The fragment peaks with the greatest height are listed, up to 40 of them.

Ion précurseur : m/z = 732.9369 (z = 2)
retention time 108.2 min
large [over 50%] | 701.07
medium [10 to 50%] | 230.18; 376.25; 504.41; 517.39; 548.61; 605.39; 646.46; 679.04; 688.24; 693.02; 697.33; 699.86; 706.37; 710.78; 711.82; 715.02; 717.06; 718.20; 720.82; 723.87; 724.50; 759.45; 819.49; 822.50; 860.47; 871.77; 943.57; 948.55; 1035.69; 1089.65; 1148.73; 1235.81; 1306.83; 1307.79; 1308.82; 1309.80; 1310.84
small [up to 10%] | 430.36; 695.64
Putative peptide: (+229.16)-SLSELTTQK(+229.16), near certain
Mods: a TMT 6/10/11-plex tag on the N-terminus and a TMT 6/10/11-plex tag on K9
Calculated mass: 1463.8601 Da
Error: -0.6 ppm
Matched intensity: 39%
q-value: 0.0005
Neutral mass: 1463.859 Da
Identified fragments: y1 = 376.25 | b2 = 430.36 | y2 = 504.41 | b3 = 517.39 | y3 = 605.39 | b4 = 646.46 | y4 = 706.37 | prec-H2O++ = 723.87 | b5 = 759.45 | y5 = 819.49 | b6 = 860.47 | b7-H2O = 943.57 | y6 = 948.55 | y7 = 1035.69 | b8 = 1089.65 | y8 = 1148.73

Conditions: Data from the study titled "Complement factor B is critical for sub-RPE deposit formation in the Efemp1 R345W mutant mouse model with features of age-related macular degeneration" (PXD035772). Species: Mus musculus. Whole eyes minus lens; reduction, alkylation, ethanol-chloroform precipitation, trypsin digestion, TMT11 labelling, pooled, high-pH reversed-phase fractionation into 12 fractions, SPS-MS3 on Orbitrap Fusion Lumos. Cleaved with trypsin. Data were collected with CID fragmentation on Orbitrap Fusion Lumos. The fragment scans are low resolution (about ±0.5 m/z).